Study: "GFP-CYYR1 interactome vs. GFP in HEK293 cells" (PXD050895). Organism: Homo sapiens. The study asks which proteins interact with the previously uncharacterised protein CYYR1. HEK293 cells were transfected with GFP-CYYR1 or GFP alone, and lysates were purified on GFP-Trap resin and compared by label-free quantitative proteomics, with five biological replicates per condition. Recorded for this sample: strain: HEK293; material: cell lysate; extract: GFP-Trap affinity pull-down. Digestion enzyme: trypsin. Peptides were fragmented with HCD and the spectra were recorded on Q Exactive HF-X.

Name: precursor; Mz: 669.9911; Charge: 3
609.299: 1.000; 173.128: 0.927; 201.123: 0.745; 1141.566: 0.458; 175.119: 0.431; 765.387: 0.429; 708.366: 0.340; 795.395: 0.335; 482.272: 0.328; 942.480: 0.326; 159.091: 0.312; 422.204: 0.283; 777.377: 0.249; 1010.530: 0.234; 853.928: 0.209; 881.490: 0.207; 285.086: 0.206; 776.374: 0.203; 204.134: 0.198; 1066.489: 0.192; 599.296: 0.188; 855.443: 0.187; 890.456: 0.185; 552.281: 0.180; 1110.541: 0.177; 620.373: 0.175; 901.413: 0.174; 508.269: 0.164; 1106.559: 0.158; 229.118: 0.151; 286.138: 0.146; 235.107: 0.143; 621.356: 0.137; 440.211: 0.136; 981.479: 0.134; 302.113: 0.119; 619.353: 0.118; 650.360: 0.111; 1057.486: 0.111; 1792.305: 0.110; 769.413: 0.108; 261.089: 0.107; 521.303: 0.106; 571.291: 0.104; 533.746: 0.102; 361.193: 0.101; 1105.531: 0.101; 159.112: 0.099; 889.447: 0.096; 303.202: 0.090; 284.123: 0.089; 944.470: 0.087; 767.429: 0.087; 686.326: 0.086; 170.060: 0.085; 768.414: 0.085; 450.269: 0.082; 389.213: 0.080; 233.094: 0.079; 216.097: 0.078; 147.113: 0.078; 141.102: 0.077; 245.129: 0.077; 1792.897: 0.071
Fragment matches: [(175.119, "y1 +R"), (389.213, "y3 +VD"), (552.281, "y4 +Y"), (609.299, "y5 +G"), (708.366, "y6 +V"), (795.395, "y7 +S"), (942.480, "y8 +F"), (1057.486, "y9 +D"), (853.928, "y15 2+"), (302.113, "b2 +WD"), (1066.489, "b9"), (533.746, "b9 2+"), (777.377, "y7-H2O"), (284.123, "internal DPA"), (482.272, "internal DPRL"), (650.360, "internal PRLDPA"), (159.091, "immonium W")]
Peptide call: WDPRLDPADFSVGYVDR
Confidence: confident, 99%
Could also be: -
Mods: none
Calculated mass: 2006.9486 Da
Matched intensity: 35%
Cleavages seen: 9 of 16
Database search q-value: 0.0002
Protein's organism: Homo sapiens
Probable second peptide in the scan: MRDPVSSQYSSFLFWR (3+, m/z 669.33): y3 508.269, b5 599.296, b6 686.326, y5 768.414, b8 901.413